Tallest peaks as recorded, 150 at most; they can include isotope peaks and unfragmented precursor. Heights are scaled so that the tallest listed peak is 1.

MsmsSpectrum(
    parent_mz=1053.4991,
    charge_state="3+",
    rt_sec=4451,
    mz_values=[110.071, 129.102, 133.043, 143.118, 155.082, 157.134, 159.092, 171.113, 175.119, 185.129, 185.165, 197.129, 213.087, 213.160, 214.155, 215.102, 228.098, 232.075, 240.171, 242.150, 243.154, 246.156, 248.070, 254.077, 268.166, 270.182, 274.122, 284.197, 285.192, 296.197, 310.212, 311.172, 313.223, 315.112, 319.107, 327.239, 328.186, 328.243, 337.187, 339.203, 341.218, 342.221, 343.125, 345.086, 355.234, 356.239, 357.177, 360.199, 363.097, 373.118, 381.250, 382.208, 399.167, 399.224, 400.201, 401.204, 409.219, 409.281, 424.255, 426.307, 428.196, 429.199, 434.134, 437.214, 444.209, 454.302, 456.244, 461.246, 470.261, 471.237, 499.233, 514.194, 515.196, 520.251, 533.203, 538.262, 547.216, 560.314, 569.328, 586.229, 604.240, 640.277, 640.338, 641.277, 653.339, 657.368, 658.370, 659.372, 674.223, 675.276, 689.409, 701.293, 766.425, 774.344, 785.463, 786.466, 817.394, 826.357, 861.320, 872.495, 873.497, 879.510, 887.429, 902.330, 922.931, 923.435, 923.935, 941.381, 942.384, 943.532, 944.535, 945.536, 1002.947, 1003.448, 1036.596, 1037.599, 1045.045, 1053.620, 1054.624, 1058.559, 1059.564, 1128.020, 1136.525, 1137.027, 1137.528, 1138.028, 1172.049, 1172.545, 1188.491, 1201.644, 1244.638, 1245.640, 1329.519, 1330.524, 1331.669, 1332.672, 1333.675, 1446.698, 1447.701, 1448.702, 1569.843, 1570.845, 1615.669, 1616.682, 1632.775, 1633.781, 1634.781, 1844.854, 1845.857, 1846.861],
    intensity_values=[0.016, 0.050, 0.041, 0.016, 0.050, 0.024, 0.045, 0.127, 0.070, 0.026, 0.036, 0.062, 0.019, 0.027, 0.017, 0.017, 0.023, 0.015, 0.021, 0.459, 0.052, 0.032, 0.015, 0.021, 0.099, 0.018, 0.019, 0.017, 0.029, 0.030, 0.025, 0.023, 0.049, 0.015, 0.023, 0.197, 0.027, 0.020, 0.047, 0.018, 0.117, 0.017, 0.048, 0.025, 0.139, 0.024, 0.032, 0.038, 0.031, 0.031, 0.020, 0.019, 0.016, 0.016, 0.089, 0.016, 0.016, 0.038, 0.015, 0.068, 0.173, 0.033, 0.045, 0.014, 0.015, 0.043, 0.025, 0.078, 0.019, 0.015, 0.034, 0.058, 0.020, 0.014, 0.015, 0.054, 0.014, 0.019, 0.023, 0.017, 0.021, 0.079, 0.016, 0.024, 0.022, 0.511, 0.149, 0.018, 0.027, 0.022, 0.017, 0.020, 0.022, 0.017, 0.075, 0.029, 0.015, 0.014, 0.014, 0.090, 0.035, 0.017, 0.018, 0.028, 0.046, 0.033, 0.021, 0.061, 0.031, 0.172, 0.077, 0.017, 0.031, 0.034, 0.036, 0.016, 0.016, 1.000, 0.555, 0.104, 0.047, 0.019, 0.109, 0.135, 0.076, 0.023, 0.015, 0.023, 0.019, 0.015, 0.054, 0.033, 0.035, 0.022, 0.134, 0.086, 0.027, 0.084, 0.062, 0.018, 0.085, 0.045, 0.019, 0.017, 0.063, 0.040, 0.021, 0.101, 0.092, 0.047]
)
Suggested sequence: LGALVDSC[Carbamidomethyl]APGLC[Carbamidomethyl]PDWDSWDASKPVTNAR - 99%
Elemental formula: C136H208N38O45S2
Calculated monoisotopic mass: 3157.4597 Da
Mass error: +5.0 ppm
Explained intensity: 64%
Backbone bonds with an ion: 23 of 28
Source protein: Filamin-A (FLNA, P21333)
Location: 198-226
Organism: Homo sapiens
Measured neutral mass: 3157.475 Da
Ion assignments: 133.043 -> imm C(cam), 143.118 -> a2, 155.082 -> internal-PG, 157.134 -> internal-AL-CO, 159.092 -> imm W, 171.113 -> b2, 175.119 -> y1, 185.129 -> internal-AL, 185.165 -> internal-LV-CO, 197.129 -> internal-PV, 213.087 -> internal-PD, 213.160 -> internal-LV, 214.155 -> a3, 215.102 -> internal-VD, 232.075 -> internal-C[Carbamidomethyl]A, 242.150 -> b3, 243.154 -> b3 M+1, 246.156 -> y2, 248.070 -> internal-SC[Carbamidomethyl], 268.166 -> internal-PGL, 274.122 -> internal-LC[Carbamidomethyl], 284.197 -> internal-ALV, 319.107 -> internal-SC[Carbamidomethyl]A, 327.239 -> a4, 328.186 -> internal-LVD, 328.243 -> a4 M+1, 339.203 -> internal-APGL, 341.218 -> internal-GALV, 342.221 -> internal-GALV M+1, 345.086 -> internal-DSC[Carbamidomethyl]-H2O, 355.234 -> b4, 356.239 -> b4 M+1, 360.199 -> y3, 363.097 -> internal-DSC[Carbamidomethyl], 373.118 -> internal-C[Carbamidomethyl]PD, 399.167 -> internal-PDW, 399.224 -> internal-ALVD, 426.307 -> a5, 428.196 -> internal-PGLC[Carbamidomethyl], 429.199 -> internal-PGLC[Carbamidomethyl] M+1, 434.134 -> internal-DSC[Carbamidomethyl]A, 454.302 -> b5, 461.246 -> y4, 514.194 -> internal-PDWD, 515.196 -> internal-PDWD M+1, 560.314 -> y5, 569.328 -> b6, 640.277 -> internal-PGLC[Carbamidomethyl]PD, 640.338 -> y6-NH3, 641.277 -> internal-PGLC[Carbamidomethyl]PD M+1, 657.368 -> y6, 658.370 -> y6 M+1, 659.372 -> y6 M+2, 785.463 -> y7, 786.466 -> y7 M+1, 872.495 -> y8, 873.497 -> y8 M+1, 887.429 -> b9, 922.931 -> y16^2, 923.435 -> y16^2 M+1, 923.935 -> y16^2 M+2, 943.532 -> y9, 944.535 -> y9 M+1, 945.536 -> y9 M+2, 1002.947 -> y17^2, 1003.448 -> y17^2 M+1, 1058.559 -> y10, 1059.564 -> y10 M+1, 1128.020 -> y20-NH3^2, 1136.525 -> y20^2, 1137.027 -> y20^2 M+1, 1137.528 -> y20^2 M+2, 1138.028 -> y20^2 M+3, 1172.049 -> y21^2, 1172.545 -> y21^2 M+1, 1244.638 -> y11, 1245.640 -> y11 M+1, 1331.669 -> y12, 1332.672 -> y12 M+1, 1333.675 -> y12 M+2, 1446.698 -> y13, 1447.701 -> y13 M+1, 1448.702 -> y13 M+2, 1632.775 -> y14, 1633.781 -> y14 M+1, 1634.781 -> y14 M+2, 1844.854 -> y16, 1845.857 -> y16 M+1, 1846.861 -> y16 M+2

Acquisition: The sample was sourced from Homo sapiens. Sample details: clinical group: histologically normal; time: adult; material: rectum; extract: basic reversed-phase peptide fractionation; method: basic reversed-phase fractionation, LTQ Orbitrap Elite; fraction: 21. Precursors were fragmented using HCD.